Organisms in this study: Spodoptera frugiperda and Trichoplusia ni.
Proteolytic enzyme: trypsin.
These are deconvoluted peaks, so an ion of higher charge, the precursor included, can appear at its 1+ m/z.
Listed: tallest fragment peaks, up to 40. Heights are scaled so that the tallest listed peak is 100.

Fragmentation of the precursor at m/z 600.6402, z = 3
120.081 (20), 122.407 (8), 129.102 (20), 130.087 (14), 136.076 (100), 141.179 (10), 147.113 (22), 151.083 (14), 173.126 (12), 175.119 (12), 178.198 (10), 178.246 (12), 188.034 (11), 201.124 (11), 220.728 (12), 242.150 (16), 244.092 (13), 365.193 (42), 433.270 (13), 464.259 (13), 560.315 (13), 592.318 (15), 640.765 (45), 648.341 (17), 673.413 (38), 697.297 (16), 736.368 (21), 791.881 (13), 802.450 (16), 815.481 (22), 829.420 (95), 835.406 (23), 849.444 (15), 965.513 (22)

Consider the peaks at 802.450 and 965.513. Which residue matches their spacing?
For a gap of 163.063, the match is tyrosine (Y), with residue mass 163.063.

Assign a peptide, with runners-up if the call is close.
LNHVQQDYELQWVK
Confidence: high
Other candidates: nothing close

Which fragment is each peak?
mz,ion
136.076,Y immonium
365.193,b(3)
673.413,y(5)
835.406,b(7)
147.113,y(1)
965.513,y(7)
129.102,y(1)-18
802.450,y(6)
242.150,internal LQ
592.318,b(5)
130.087,y(1)-17
560.315,y(4)
464.259,b(4)
244.092,internal QD

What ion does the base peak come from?
m/z 136.076, ion Y immonium, the immonium ion of tyrosine.

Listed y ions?
y1, y4, y5, y6 and y7.

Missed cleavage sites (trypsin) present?
None were missed.

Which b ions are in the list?
b3, b4, b5 and b7.